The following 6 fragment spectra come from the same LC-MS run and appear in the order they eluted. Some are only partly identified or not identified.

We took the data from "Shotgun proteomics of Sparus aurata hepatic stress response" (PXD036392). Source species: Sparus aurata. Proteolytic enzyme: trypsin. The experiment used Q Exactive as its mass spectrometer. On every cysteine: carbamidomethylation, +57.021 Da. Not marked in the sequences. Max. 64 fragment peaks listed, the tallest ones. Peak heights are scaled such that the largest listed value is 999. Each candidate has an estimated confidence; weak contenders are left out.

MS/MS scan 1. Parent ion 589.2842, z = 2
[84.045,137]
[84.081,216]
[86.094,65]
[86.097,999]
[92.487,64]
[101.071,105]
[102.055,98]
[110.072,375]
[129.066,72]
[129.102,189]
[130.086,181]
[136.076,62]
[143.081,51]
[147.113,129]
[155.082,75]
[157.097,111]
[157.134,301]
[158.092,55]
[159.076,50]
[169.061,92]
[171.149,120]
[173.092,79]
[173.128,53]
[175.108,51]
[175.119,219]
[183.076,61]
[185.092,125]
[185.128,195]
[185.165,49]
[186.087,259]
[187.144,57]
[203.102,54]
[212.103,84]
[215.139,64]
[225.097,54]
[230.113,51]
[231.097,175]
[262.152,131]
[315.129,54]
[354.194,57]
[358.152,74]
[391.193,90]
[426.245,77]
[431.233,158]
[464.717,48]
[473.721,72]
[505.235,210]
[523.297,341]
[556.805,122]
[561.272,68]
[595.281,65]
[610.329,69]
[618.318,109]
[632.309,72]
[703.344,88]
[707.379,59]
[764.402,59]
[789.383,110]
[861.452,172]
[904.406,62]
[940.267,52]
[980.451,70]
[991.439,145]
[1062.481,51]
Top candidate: LASDGNINSER with an M+2 precursor
How sure: 90%
Alternatives: none found
Fragment ions: 175.12 -> y1 | 391.19 -> y3 | 505.24 -> y4 | 618.32 -> y5 | 789.38 -> y7 | 904.41 -> y8 | 991.44 -> y9 | 1062.48 -> y10 | 185.13 -> b2 | 158.09 -> y1-NH3 | 157.13 -> a2 | 84.05 -> imm(E-H2O) | 86.10 -> imm(L/I) | 102.06 -> imm(E)

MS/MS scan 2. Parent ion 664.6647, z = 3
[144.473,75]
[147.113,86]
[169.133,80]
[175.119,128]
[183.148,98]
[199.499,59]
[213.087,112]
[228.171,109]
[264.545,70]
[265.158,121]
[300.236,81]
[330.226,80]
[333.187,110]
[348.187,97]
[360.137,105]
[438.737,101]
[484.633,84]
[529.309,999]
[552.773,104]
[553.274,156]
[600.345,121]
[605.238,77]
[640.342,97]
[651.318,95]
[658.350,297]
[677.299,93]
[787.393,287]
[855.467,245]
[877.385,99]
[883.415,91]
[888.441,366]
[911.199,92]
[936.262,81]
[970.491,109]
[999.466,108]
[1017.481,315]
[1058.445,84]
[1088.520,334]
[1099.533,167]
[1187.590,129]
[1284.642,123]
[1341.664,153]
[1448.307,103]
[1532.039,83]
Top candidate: KVN[Deamidated]GNHGPVAETEEPVTGR
How sure: 75%
Alternatives: KVNGN[Deamidated]HGPVAETEEPVTGR 15%
Fragment ions (top candidate): 175.12 -> y1 | 333.19 -> y3 | 529.31 -> y5 | 265.16 -> y5 2+ | 658.35 -> y6 | 787.39 -> y7 | 888.44 -> y8 | 1017.48 -> y9 | 1088.52 -> y10 | 1187.59 -> y11 | 1284.64 -> y12 | 1341.66 -> y13 | 228.17 -> b2 | 651.32 -> b6 | 552.77 -> b11 2+ | 640.34 -> y6-H2O | 999.47 -> y9-H2O | 360.14 -> internal ETE

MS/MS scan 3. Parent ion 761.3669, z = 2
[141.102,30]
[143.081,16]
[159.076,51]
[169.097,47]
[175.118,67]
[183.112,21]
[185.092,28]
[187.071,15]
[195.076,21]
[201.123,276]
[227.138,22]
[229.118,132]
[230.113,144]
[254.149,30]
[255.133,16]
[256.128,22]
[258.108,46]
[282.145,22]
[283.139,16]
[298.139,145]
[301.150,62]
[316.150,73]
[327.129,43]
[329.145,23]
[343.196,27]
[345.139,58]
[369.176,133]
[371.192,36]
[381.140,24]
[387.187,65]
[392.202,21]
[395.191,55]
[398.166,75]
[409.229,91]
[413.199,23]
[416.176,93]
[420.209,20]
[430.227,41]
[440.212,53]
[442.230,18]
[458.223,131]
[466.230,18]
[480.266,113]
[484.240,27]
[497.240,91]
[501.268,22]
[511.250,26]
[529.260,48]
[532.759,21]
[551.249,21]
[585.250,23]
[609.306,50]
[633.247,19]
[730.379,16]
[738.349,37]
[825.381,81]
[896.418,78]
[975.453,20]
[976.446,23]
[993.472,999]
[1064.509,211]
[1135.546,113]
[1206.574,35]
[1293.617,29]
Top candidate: DISAAAPASEEAPHR
How sure: 99%
Alternatives: none found
Fragment ions: 175.12 -> y1 | 409.23 -> y3 | 480.27 -> y4 | 609.31 -> y5 | 738.35 -> y6 | 825.38 -> y7 | 413.20 -> y7 2+ | 896.42 -> y8 | 993.47 -> y9 | 497.24 -> y9 2+ | 1064.51 -> y10 | 532.76 -> y10 2+ | 1135.55 -> y11 | 1206.57 -> y12 | 1293.62 -> y13 | 229.12 -> b2 | 316.15 -> b3 | 387.19 -> b4 | 458.22 -> b5 | 529.26 -> b6 | 392.20 -> y3-NH3 | 975.45 -> y9-H2O | 976.45 -> y9-NH3 | 298.14 -> b3-H2O | 369.18 -> b4-H2O | 440.21 -> b5-H2O | 511.25 -> b6-H2O | 201.12 -> a2 | 430.23 -> a5 | 501.27 -> a6 | 141.10 -> internal AP-CO | 143.08 -> internal AA | 159.08 -> internal SA | 169.10 -> internal AP | 230.11 -> internal SAA | 256.13 -> internal PAS | 301.15 -> internal SAAA | 343.20 -> internal ISAA | 585.25 -> internal PASEEA

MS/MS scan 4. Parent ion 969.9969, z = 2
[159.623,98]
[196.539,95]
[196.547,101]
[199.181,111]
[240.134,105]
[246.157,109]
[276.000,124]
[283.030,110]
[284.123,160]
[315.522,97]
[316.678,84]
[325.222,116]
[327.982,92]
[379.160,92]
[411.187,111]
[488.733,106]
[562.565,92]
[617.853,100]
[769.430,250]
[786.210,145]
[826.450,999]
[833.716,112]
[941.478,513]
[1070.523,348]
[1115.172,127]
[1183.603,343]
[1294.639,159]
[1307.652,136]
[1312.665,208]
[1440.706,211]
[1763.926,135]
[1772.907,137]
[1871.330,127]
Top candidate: IGSLQEQLEN[Deamidated]GPNAQLAR
How sure: 90%
Alternatives: none found
Fragment ions: 246.16 -> y2 | 769.43 -> y7 | 826.45 -> y8 | 941.48 -> y9 | 1070.52 -> y10 | 1183.60 -> y11 | 1440.71 -> y13 | 1294.64 -> y12-NH3 | 240.13 -> b3-H2O

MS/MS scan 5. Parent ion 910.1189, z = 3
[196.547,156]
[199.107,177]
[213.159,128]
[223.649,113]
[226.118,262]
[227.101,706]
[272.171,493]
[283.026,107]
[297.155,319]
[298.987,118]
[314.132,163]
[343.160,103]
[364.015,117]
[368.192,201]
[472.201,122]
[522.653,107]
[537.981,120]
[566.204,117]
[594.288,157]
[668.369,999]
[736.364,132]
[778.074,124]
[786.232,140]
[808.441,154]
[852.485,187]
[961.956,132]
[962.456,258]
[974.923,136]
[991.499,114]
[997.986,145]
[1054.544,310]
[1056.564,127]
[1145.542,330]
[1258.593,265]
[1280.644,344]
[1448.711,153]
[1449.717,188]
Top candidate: IVPEPQAAPEPEPAPESDALPVAEPR plus a sodium ion in place of a proton (+21.982 Da), site not determined
How sure: 40%
Alternatives: something else 60%
Fragment ions: 272.17 -> y2 | 668.37 -> y6 | 852.49 -> y8 | 1054.54 -> y10 | 1280.64 -> y12 | 961.96 -> y18 2+ | 1145.54 -> y22 2+ | 1258.59 -> y24 2+ | 213.16 -> b2 | 1448.71 -> b14 | 199.11 -> internal PE-CO | 226.12 -> internal PQ | 227.10 -> internal PE | 297.16 -> internal PQA | 314.13 -> internal PES | 368.19 -> internal PQAA | 594.29 -> internal PEPQAA | 962.46 -> y18 2+ isotope | 1449.72 -> b14 isotope

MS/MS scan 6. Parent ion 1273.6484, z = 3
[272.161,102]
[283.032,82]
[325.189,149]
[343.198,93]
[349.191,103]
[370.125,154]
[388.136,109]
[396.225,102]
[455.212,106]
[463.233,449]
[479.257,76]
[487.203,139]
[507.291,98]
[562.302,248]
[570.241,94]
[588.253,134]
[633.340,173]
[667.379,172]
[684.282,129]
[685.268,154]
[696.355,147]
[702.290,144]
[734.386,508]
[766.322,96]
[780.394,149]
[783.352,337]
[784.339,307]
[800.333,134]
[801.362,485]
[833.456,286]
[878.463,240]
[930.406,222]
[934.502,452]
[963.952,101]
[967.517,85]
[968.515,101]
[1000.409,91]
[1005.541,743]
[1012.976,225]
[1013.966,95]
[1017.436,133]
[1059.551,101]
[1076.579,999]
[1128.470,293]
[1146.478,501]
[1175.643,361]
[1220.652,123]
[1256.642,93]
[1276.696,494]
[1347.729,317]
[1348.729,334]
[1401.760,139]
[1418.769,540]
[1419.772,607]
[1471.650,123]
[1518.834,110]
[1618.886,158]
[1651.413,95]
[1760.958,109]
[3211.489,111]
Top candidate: EEEVTNVESEP[Oxidation]EVEVAATVAATVAATVAATVTAVNMAK with an M+1 precursor
How sure: 90%
Alternatives: none found
Fragment ions: 349.19 -> y3 | 463.23 -> y4 | 562.30 -> y5 | 633.34 -> y6 | 734.39 -> y7 | 833.46 -> y8 | 934.50 -> y9 | 1005.54 -> y10 | 1076.58 -> y11 | 1175.64 -> y12 | 1276.70 -> y13 | 1347.73 -> y14 | 1418.77 -> y15 | 1618.89 -> y17 | 1760.96 -> y19 | 388.14 -> b3 | 487.20 -> b4 | 588.25 -> b5 | 702.29 -> b6 | 801.36 -> b7 | 930.41 -> b8 | 1017.44 -> b9 | 1146.48 -> b10 | 1059.55 -> y11-NH3 | 370.13 -> b3-H2O | 570.24 -> b5-H2O | 684.28 -> b6-H2O | 685.27 -> b6-NH3 | 783.35 -> b7-H2O | 784.34 -> b7-NH3 | 1000.41 -> b9-NH3 | 1128.47 -> b10-H2O | 272.16 -> internal ATV | 343.20 -> internal VAAT | 1348.73 -> y14 isotope | 1419.77 -> y15 isotope